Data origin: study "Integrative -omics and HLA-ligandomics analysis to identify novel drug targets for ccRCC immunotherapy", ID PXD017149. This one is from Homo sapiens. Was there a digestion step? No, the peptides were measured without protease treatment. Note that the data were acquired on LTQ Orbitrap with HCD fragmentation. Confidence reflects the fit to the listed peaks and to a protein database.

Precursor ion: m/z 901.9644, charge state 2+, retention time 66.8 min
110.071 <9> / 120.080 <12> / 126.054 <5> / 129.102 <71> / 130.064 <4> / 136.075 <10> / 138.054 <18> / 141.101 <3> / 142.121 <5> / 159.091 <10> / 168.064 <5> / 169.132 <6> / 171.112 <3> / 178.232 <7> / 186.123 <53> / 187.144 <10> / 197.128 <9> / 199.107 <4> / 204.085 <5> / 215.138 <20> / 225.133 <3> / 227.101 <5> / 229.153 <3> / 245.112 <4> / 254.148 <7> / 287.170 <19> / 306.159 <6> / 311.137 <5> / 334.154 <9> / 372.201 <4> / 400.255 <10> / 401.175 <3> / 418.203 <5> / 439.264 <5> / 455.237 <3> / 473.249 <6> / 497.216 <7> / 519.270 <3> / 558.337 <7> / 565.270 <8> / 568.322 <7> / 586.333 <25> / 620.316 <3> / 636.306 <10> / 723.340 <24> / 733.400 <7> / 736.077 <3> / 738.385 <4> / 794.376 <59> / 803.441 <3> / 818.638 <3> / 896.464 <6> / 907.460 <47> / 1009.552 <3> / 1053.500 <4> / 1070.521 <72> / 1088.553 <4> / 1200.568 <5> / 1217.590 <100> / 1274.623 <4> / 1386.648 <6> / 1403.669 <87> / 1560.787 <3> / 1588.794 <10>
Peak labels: y3 418.203; y4 565.270; y5 636.306; y6 723.340; y7 794.376; y8 907.460; y9 1070.521; y10 1217.590; y11 1403.669; y13 1588.794; b2 215.138; b4 400.255; b5 586.333; b6 733.400; b7 896.464; b8 1009.552; y3-NH3 401.175; y9-NH3 1053.500; y10-NH3 1200.568; y11-NH3 1386.648; b2-H2O 197.128; b3-H2O 254.148; b5-H2O 568.322; a2 187.144; a5 558.337; int. GK 186.123; int. TGK 287.170; int. WF-CO 306.159; int. FY 311.137; int. WF 334.154; int. GKW 372.201; int. TGKW 473.249; int. WFY 497.216; int. GKWF 519.270; F immonium 120.080; Y immonium 136.075; W immonium 159.091
Match: ITGKWFYIASAFRNE, 0.99
Mods: none | Chemical formula: C86H123N21O22 | Calculated mass: 1801.9152 Da | Matched intensity: 78% | Backbone bonds with an ion: 10 of 14 | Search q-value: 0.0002 | Measured neutral mass: 1801.914 Da